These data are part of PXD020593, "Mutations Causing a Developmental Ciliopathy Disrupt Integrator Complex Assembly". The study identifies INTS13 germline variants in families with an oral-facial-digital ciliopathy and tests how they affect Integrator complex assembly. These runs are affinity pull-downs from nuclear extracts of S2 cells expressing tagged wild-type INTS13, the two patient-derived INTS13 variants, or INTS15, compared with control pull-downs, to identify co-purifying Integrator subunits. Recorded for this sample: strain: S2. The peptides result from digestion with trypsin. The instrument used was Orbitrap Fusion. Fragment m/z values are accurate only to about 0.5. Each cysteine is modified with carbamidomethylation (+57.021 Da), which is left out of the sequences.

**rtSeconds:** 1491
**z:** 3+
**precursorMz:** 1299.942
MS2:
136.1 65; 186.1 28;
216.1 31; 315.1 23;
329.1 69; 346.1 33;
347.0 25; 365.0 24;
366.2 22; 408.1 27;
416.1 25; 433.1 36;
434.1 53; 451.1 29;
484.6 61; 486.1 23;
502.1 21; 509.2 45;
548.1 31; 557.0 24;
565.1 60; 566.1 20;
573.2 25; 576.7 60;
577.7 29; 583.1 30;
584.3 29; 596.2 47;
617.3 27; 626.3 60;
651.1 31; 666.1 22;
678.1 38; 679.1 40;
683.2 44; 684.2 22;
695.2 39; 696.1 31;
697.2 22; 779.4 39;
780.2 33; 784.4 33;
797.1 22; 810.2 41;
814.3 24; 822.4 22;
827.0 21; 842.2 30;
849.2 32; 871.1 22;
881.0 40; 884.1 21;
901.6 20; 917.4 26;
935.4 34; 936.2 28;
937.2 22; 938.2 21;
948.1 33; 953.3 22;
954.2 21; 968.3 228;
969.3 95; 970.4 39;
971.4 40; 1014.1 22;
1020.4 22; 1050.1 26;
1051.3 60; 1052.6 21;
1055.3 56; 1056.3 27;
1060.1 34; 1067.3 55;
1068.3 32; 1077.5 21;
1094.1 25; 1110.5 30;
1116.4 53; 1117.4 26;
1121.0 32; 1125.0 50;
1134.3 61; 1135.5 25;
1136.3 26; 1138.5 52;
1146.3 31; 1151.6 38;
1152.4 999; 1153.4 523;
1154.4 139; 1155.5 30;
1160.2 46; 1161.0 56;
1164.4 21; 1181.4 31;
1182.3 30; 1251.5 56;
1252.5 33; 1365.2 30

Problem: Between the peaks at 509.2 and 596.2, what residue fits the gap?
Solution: The spacing comes out at 87.0. That corresponds to serine (S), residue mass 87.0.

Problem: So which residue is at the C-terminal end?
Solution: Lysine (K).

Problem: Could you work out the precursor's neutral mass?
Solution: From (m/z − 1.00728) × 3 we get 3896.804 Da.

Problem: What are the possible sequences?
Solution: LSYSNMTSSPIPQGHQFDQEAITNVPSPSTSSTSSSK (confidence 99%)

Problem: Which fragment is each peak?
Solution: y12 at 1152.4, y12 iso1 at 1153.4, y10 at 968.3, y10 iso1 at 969.3, b5 at 565.1, y11 at 1055.3, y13 at 1251.5, y6 at 596.2, y5 at 509.2, y7 at 683.2, b9 at 971.4, b4-H2O at 433.1, y8 at 784.4, y13 iso1 at 1252.5, b11 at 1181.4, b5-NH3 at 548.1, b4 at 451.1, y11 iso1 at 1056.3, y4 at 408.1, b9-H2O at 953.3, y7 iso1 at 684.2, b11-NH3 at 1164.4, b5 iso1 at 566.1

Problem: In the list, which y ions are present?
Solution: y4, y5, y6, y7, y8, y10, y11, y12 and y13.

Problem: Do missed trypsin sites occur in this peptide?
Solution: Missed cleavages: none.